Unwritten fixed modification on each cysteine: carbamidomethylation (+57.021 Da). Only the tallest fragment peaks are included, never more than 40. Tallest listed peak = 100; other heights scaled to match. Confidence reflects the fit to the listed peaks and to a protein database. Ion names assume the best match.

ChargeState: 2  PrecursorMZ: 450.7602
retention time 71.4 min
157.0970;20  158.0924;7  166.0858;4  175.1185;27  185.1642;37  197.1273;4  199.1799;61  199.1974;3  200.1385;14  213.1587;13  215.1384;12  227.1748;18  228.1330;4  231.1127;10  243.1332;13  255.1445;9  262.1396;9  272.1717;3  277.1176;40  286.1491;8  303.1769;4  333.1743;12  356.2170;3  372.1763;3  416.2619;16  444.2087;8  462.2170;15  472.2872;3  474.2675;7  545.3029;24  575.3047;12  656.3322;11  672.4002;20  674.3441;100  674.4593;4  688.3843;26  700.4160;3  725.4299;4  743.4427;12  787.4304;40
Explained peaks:
175.1185: y1 +R
303.1769: y2 +Q
416.2619: y3 +L
545.3029: y4 +E
674.3441: y5 +E
787.4304: y6 +L
227.1748: b2 +IL
356.2170: b3 +E
158.0924: y1-NH3
286.1491: y2-NH3
656.3322: y5-H2O
199.1799: a2
215.1384: internal-LE-CO
243.1332: internal-LE
372.1763: internal-LEE
Match: ILEELQR
How sure: more likely than not
Lower-ranked matches: LIEELQR (less likely); LLEELQR (less likely); IIEELQR (less likely)
Precursor neutral mass: 899.506 Da
Likely co-fragmented peptide: IVIIEADK [z=2] - b2 213.1587, y2 262.1396, y3 333.1743, y4 462.2170, y5 575.3047, y6 688.3843

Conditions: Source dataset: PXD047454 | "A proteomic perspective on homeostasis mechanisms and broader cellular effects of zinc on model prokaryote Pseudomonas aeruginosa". The biological material was derived from Pseudomonas aeruginosa PAO1. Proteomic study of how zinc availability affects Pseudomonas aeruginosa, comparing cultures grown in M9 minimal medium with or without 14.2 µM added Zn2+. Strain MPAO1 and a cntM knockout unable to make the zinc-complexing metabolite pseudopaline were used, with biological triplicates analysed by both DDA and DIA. The sample: material: cells; medium: M9 minimal medium; time: 16 h (mid-log phase). The protein sample was treated with trypsin for digestion. Instrument used: Q Exactive.